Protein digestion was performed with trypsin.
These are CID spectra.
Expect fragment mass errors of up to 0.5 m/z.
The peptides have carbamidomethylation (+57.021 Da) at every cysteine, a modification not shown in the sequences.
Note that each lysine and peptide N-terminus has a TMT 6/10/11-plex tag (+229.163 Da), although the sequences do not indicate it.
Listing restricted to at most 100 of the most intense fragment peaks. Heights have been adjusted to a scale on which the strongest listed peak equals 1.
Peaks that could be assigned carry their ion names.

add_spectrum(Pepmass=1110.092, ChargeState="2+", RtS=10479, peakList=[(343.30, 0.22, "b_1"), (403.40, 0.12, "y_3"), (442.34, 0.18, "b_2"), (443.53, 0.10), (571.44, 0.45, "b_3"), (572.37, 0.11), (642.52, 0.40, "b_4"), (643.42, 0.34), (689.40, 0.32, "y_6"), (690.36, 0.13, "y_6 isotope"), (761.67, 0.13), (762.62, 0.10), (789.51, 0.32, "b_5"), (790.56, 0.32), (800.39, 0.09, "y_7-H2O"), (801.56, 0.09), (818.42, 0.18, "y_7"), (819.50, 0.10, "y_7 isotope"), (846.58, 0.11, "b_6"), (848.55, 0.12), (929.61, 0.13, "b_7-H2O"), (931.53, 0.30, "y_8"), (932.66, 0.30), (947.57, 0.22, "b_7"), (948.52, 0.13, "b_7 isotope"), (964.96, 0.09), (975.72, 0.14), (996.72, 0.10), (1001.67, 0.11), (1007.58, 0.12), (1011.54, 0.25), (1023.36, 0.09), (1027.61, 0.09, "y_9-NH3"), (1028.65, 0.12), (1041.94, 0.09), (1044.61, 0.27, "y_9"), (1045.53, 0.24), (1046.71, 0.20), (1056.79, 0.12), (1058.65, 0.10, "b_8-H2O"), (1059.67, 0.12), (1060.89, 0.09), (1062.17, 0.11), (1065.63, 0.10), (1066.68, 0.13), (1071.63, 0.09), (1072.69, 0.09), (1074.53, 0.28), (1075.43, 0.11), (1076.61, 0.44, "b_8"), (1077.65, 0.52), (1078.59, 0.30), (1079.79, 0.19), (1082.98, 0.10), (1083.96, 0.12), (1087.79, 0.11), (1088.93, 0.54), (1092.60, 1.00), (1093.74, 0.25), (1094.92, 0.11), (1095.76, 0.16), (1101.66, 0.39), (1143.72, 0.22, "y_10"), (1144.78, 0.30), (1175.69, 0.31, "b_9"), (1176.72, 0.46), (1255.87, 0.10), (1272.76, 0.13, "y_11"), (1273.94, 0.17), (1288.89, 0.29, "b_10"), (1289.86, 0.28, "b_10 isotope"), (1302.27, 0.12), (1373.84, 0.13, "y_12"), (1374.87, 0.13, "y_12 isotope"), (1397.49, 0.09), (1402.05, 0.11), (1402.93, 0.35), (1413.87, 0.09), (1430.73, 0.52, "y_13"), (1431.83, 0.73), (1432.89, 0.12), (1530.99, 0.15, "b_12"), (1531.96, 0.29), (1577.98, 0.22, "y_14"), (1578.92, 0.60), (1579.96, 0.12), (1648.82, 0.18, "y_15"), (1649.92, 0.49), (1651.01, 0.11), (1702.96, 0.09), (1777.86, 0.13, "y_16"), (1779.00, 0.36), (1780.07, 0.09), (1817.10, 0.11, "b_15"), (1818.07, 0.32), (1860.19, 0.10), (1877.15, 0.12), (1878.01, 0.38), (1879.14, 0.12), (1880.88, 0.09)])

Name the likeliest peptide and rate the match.
IVEAFGTEVLLENGDIDR (0.99)

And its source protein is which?
Dephospho-CoA kinase domain-containing protein (Dcakd, Q8BHC4), residues 49 to 66.

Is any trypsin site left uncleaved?
No missed cleavages.

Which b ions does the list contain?
b1, b2, b3, b4, b5, b6, b7, b8, b9, b10, b12 and b15.

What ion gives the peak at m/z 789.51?
mz=789.51; ion=b_5; description=the first 5 residues (IVEAF), charge 1+